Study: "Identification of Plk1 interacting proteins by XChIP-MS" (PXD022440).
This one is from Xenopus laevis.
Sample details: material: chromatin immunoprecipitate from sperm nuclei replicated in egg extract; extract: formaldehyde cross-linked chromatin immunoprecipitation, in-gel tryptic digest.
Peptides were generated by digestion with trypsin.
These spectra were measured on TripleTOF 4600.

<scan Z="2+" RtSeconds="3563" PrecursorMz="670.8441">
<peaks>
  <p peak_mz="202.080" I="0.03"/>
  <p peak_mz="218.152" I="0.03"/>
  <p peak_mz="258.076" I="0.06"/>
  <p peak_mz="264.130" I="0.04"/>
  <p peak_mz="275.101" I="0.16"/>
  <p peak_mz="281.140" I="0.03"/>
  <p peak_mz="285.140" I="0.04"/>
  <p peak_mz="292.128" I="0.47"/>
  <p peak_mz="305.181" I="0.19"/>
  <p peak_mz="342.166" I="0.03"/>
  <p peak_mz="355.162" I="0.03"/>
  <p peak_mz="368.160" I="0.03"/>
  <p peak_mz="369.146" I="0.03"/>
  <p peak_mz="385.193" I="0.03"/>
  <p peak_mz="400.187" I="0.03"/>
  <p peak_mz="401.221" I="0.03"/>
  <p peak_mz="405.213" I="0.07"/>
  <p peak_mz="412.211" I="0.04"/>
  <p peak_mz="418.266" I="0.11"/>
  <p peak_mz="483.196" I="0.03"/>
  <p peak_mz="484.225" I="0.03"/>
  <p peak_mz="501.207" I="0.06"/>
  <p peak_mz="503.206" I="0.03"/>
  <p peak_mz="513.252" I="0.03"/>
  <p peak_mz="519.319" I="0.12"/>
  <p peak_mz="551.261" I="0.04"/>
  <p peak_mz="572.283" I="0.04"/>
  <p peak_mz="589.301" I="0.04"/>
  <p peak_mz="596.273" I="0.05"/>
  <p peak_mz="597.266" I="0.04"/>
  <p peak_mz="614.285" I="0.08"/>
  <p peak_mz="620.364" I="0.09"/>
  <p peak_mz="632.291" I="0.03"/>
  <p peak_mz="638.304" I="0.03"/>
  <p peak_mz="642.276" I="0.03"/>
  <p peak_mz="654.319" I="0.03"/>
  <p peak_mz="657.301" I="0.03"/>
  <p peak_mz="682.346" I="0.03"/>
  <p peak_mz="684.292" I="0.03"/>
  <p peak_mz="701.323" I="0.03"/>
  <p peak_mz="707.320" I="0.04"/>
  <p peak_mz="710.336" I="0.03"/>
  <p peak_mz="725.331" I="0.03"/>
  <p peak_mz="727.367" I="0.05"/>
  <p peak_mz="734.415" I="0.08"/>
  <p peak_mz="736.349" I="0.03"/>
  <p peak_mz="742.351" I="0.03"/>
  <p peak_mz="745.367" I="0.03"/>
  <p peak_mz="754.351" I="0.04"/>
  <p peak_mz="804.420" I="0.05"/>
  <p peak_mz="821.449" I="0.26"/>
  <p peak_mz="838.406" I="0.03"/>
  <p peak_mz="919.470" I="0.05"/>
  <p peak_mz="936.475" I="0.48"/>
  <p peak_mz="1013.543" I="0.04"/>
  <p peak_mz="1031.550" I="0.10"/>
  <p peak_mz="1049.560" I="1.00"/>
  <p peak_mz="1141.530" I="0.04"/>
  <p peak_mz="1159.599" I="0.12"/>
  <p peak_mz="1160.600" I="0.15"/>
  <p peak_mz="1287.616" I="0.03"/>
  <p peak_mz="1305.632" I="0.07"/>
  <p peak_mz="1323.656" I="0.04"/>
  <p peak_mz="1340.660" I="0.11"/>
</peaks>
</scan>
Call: YQLDSNTTISAK
Est. probability: 0.99
Modifications: none; Chemical formula: C57H93N15O22; Calculated mass: 1339.6620 Da; Mass error: +8.7 ppm; Matched intensity: 68%; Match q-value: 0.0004; Measured neutral mass: 1339.674 Da
Peaks accounted for:
218.152  y2
305.181  y3
418.266  y4
519.319  y5
620.364  y6
734.415  y7
821.449  y8
936.475  y9
1049.560  y10
589.301  y11²⁺
292.128  b2
405.213  b3
804.420  y8-NH3
1031.550  y10-H2O
1159.599  y11-H2O
1160.600  y11-NH3
275.101  b2-NH3
503.206  b4-NH3
264.130  a2